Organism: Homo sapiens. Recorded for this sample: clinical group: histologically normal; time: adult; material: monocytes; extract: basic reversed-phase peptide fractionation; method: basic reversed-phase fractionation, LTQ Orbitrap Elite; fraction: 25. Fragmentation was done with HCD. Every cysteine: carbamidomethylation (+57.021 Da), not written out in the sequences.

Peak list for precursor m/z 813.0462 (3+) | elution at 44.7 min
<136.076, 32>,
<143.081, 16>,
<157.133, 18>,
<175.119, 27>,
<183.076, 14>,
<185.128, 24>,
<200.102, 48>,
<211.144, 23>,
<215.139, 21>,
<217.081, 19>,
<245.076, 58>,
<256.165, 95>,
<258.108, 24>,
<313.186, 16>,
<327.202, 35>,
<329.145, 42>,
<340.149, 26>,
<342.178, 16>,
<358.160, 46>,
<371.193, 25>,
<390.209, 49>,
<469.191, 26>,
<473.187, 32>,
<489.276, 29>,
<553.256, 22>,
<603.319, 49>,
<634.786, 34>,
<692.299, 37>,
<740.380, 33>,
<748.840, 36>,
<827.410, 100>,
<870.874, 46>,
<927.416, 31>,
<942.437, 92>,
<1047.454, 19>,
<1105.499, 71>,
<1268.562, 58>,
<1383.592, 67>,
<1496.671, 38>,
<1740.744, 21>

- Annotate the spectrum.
  136.076 -> imm. Y, 143.081 -> b2, 157.133 -> AI-CO internal, 175.119 -> y1, 185.128 -> AI internal, 200.102 -> AQ internal, 217.081 -> N[Deamidated]E-CO internal, 245.076 -> N[Deamidated]E internal, 256.165 -> b3, 258.108 -> QE internal, 313.186 -> IAQ internal, 327.202 -> b4, 329.145 -> AQE internal, 340.149 -> ELN[Deamidated]-H2O internal, 358.160 -> ELN[Deamidated] internal, 371.193 -> QEL internal, 390.209 -> y3, 473.187 -> N[Deamidated]ELD internal, 489.276 -> y4, 553.256 -> y9++, 603.319 -> y5, 634.786 -> y10++, 692.299 -> y11++, 740.380 -> y6, 748.840 -> y12++, 827.410 -> y7, 870.874 -> y14++, 927.416 -> y15++, 942.437 -> y8, 1047.454 -> y17-NH3++, 1105.499 -> y9, 1268.562 -> y10, 1383.592 -> y11, 1496.671 -> y12, 1740.744 -> y14

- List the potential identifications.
  AAIAQELN[Deamidated]ELDYYDSHNVNTR
Estimated probability: 99%

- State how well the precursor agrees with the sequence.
  Compared with the calculated m/z (813.0471), the error amounts to -1.1 ppm.